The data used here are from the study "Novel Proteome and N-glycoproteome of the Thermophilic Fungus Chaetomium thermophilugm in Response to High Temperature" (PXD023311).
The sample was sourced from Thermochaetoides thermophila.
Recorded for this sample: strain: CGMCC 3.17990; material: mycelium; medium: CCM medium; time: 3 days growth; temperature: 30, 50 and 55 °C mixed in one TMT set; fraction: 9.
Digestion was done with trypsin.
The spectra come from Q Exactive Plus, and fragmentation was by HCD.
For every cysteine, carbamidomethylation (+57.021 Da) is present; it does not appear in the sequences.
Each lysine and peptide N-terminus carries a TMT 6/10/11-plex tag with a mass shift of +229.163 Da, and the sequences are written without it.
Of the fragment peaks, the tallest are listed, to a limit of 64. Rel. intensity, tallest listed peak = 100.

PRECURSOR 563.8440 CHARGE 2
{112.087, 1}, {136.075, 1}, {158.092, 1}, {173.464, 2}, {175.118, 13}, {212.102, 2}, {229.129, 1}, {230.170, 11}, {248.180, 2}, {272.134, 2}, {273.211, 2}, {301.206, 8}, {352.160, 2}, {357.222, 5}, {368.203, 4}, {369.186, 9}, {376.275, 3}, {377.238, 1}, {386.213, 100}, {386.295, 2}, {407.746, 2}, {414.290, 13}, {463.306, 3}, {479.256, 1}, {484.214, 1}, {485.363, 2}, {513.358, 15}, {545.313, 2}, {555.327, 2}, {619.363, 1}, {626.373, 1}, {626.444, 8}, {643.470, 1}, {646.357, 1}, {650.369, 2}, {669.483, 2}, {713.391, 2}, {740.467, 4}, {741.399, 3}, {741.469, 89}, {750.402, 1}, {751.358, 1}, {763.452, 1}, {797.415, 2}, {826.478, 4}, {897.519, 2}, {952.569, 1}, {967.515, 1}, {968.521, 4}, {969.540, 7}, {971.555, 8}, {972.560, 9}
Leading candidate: ALVIDPNR, 0.99
Theoretical neutral mass: 1125.6709 Da
Bonds covered: 6 of 7
Protein: NADH-ubiquinone oxidoreductase-like protein (CTHT_0063510, G0SEF0)
Taxon: Chaetomium thermophilum
Precursor neutral mass: 1125.673 Da
Ion assignments: 386.213: y3, 741.469: b5, 513.358: b3, 175.118: y1, 414.290: b2, 230.170: cleaved tag, 369.186: y3-NH3, 301.206: b1, 626.444: b4, 368.203: y3-H2O, 826.478: y7, 273.211: a1, 272.134: y2-NH3, 212.102: internal-PN, 485.363: a3, 386.295: a2, 713.391: y6, 555.327: p-NH3++, 952.569: b7, 158.092: y1-NH3, 112.087: Imm-R-NH3, 484.214: y4-NH3